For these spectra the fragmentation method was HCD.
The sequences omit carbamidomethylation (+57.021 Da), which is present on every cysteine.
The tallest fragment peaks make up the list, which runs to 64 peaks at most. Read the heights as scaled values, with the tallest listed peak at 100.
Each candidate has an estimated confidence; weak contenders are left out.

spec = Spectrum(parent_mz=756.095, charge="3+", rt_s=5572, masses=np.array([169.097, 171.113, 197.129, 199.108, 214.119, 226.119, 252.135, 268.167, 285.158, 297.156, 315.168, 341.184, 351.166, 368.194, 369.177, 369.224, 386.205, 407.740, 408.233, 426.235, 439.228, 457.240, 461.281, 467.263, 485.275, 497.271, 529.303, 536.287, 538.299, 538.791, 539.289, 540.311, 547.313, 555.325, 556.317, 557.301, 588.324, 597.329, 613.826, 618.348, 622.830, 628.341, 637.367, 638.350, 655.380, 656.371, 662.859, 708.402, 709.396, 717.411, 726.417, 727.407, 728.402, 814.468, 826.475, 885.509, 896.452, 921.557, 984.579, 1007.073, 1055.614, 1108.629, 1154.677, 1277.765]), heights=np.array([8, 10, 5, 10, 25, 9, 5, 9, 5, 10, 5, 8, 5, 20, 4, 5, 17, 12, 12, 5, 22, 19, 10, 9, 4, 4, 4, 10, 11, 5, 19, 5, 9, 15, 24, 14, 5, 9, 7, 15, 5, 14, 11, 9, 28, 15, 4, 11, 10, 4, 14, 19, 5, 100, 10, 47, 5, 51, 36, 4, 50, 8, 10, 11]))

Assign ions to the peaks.
ion	m/z
y5	547.313
y6	618.348
y7	717.411
y8	814.468
y8 2+	407.740
y9	885.509
y10	984.579
y11	1055.614
y12	1154.677
b3	214.119
b4	285.158
b5	386.205
b6	457.240
b7	556.317
b8	655.380
b9	726.417
y5-H2O	529.303
b5-H2O	368.194
b6-H2O	439.228
b7-H2O	538.299
b8-H2O	637.367
b9-H2O	708.402
int(AP)	169.097
int(AV)	171.113
int(PV)	197.129
int(PT)	199.108
int(VAP)	268.167
int(AAAT)	315.168
int(PVASA)	426.235

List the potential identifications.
{"AAAATAVVAPTSTVAVAPVASALEK": "99%"}

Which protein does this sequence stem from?
Myc-associated zinc finger protein (MAZ, P56270), residues 158 to 182.

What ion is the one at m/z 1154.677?
The identity of the m/z 1154.677 peak is y12: the last 12 residues (VAVAPVASALEK), charge 1+.

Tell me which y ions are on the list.
y5, y6, y7, y8, y9, y10, y11 and y12.

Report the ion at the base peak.
m/z 814.468 is y8: the last 8 residues (PVASALEK), charge 1+.